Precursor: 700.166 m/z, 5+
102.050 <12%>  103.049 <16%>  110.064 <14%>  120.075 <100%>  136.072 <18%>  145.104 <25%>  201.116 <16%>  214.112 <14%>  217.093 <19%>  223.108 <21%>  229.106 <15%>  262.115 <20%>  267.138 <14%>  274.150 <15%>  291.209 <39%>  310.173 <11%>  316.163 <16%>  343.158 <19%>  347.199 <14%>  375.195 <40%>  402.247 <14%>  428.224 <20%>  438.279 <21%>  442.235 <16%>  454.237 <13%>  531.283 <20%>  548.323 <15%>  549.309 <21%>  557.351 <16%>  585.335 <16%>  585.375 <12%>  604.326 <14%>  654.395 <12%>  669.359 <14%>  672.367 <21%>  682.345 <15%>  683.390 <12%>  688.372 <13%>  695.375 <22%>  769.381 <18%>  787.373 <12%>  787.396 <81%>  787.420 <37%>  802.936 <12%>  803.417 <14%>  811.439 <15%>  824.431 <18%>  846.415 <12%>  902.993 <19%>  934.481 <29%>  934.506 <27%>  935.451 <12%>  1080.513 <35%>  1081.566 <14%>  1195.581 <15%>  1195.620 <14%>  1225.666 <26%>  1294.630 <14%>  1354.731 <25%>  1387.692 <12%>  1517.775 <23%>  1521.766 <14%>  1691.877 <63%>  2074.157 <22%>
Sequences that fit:
  [+144.1021]-ETPLSDFFNVEVVALSSYEEK[+144.1021]EEQFK[+144.1021] (prob. 99%)
Formula: C151[13C]9H242N33[15N]3O51; Monoisotopic mass: 3495.7663 Da; Explained intensity: 36%; Bonds covered: 15 of 25; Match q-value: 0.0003; Measured neutral mass: 3495.794 Da
Labelled peaks:
ion	m/z
b6	787.396
b2	375.195
b7	934.481
y7	1225.666
y8	1354.731
y9	1517.775
y4	695.375
y3-NH3	549.309
b5	672.367
y2	438.279
NVE internal	343.158
b6-H2O	769.381
y5	824.431
b4	585.335
b1	274.150
b9	1195.581
b24-NH3²⁺	1521.766
a2	347.199
b10	1294.630
y7-H2O²⁺	604.326
b3-H2O	454.237
y11²⁺	846.415

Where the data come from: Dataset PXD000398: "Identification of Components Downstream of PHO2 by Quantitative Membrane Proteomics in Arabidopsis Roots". Organism(s): Arabidopsis thaliana. The sample: material: root; fraction: SCX fraction 48. Peptides were generated by digestion with trypsin. The data come from TripleTOF 5600.